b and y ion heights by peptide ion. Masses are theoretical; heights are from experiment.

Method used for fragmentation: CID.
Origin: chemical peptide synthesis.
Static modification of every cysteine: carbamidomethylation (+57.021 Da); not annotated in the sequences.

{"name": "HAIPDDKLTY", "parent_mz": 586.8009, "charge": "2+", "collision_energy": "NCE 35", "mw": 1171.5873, "mass": [182.08,209.10,283.13,322.19,396.21,426.21,445.74,482.75,496.26,524.31,534.27,639.33,649.29,754.36,777.39,851.41,890.47,964.50,991.52,1035.54], "h": [2,40,12,48,2,2,13,16,41,4,14,14,8,2,11,100,11,33,2,7], "assignment": ["y1","b2","y2","b3","y3","y7(2+)","b8(2+)","y8(2+)","b9(2+)","y4","b5","y5","b6","y6","b7","y7","b8","y8","b9","y9"]}

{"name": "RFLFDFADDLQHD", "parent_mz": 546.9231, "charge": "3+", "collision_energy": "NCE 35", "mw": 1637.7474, "mass": [271.10,282.67,304.18,314.14,340.18,371.65,399.16,407.17,413.72,417.26,449.23,480.71,506.75,512.25,538.22,564.33,611.75,620.80,627.27,668.30,679.36,684.83,742.30,753.36,813.34,826.42,897.46,960.41,1127.52], "h": [9,1,1,3,1,14,20,14,19,7,100,45,32,33,55,23,3,33,17,4,19,21,63,32,12,30,6,2,3], "assignment": ["y2","b4(2+)","b2","y5(2+)","b5(2+)","y6(2+)","y3","y7(2+)","b6(2+)","b3","b7(2+)","y8(2+)","b8(2+)","y4","y9(2+)","b4","y10(2+)","b10(2+)","y5","y11(2+)","b5","b11(2+)","y6","b12(2+)","y7","b6","b7","y8","b9"]}

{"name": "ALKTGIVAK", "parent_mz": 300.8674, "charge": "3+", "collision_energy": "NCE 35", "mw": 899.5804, "mass": [147.11,157.12,159.11,185.13,215.65,218.15,292.69,317.22,342.23,358.74,415.28,430.30,471.29,584.38,588.37], "h": [3,19,13,13,2,14,5,42,5,100,31,1,5,5,1], "assignment": ["y1","b3(2+)","y3(2+)","b2","y4(2+)","y2","b6(2+)","y3","b7(2+)","y7(2+)","y8(2+)","y4","b5","b6","y6"]}